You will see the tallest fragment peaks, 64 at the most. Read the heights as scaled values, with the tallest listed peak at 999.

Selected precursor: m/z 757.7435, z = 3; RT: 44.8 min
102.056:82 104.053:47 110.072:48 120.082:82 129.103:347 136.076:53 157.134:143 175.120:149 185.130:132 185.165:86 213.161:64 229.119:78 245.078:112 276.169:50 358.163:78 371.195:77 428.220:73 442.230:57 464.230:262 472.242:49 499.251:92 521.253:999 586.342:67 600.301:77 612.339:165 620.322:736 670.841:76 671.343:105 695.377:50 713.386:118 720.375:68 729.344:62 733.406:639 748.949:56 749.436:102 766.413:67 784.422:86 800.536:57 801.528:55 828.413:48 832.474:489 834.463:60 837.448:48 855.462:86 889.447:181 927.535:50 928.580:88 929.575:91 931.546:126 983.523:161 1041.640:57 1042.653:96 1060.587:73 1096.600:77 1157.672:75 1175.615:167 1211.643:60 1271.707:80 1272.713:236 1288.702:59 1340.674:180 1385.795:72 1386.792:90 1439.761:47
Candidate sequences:
* ALADAGLTAAQIDEVVLVGGMTR | very strong
Chemical formula: C97H167N27O33S
Monoisotopic mass: 2270.1940 Da
Share of listed intensity explained: 70%
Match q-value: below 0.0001
Protein match: Chaperone protein DnaK (dnaK, Q72DW8)
Protein positions: 318-340
Taxon: Nitratidesulfovibrio vulgaris
Neutral mass: 2270.209 Da
Order taken from the database: A1-L2, A3-D4, G20-M21
Ions assigned:
102.056 82 E immonium
104.053 47 M immonium
110.072 48 n/a
120.082 82 n/a
129.103 347 n/a
136.076 53 n/a
157.134 143 a2
175.120 149 y1
185.130 132 b2
185.165 86 int VL-28
213.161 64 int VL
229.119 78 int ID
245.078 112 int DE
276.169 50 y2
358.163 78 int IDE
371.195 77 b4
428.220 73 n/a
442.230 57 b5
464.230 262 y4
472.242 49 n/a
499.251 92 b6
521.253 999 y5
586.342 67 n/a
600.301 77 n/a
612.339 165 b7
620.322 736 y6
670.841 76 n/a
671.343 105 n/a
695.377 50 b8-18
713.386 118 b8
720.375 68 n/a
729.344 62 n/a
733.406 639 y7
748.949 56 n/a
749.436 102 n/a
766.413 67 b9-18
784.422 86 b9
800.536 57 n/a
801.528 55 n/a
828.413 48 n/a
832.474 489 y8
834.463 60 n/a
837.448 48 b10-18
855.462 86 b10
889.447 181 n/a
927.535 50 n/a
928.580 88 n/a
929.575 91 n/a
931.546 126 y9
983.523 161 b11
1041.640 57 n/a
1042.653 96 n/a
1060.587 73 y10
1096.600 77 b12
1157.672 75 n/a
1175.615 167 y11
1211.643 60 b13
1271.707 80 n/a
1272.713 236 n/a
1288.702 59 y12
1340.674 180 b14
1385.795 72 n/a
1386.792 90 n/a
1439.761 47 b15

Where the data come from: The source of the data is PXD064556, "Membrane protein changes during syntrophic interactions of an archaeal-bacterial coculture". The study's record names Nitratidesulfovibrio vulgaris str. Hildenborough and Methanococcus maripaludis S2. Sample conditions: material: whole cells; medium: CCMA medium, anaerobic, 37 °C; time: stationary phase. The digestion used trypsin. Which instrument and fragmentation? Orbitrap Exploris 480 and HCD.